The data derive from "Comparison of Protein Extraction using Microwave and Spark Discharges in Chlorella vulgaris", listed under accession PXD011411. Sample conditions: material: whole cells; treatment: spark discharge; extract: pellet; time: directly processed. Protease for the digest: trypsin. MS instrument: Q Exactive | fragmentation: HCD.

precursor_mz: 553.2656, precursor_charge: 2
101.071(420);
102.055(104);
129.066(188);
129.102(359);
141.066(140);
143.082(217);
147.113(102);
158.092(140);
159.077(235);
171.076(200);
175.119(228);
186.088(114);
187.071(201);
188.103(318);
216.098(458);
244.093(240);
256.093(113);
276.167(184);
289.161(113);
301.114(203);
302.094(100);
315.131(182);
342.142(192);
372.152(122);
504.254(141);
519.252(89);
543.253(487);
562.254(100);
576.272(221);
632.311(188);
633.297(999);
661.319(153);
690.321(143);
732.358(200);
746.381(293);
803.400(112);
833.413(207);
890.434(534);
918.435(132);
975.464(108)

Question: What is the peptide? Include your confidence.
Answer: NTGSLGGGGETR (0.99)

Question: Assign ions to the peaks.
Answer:
633.297 y7
890.434 y10
216.098 b2
188.103 a2
746.381 y8
244.093 internal GGE
159.077 internal TG
175.119 y1
576.272 y6
833.413 y9
301.114 internal GGGE
187.071 internal GE
342.142 b4-H2O
276.167 y2
141.066 internal TG-H2O
158.092 y1-NH3
256.093 b3-NH3
102.055 imm. E
519.252 y5

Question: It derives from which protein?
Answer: Uncharacterized protein (D9Q98_006435, A0A9D4TKD1), residues 189 to 200.

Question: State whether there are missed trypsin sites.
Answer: Zero.

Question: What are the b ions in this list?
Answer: b2.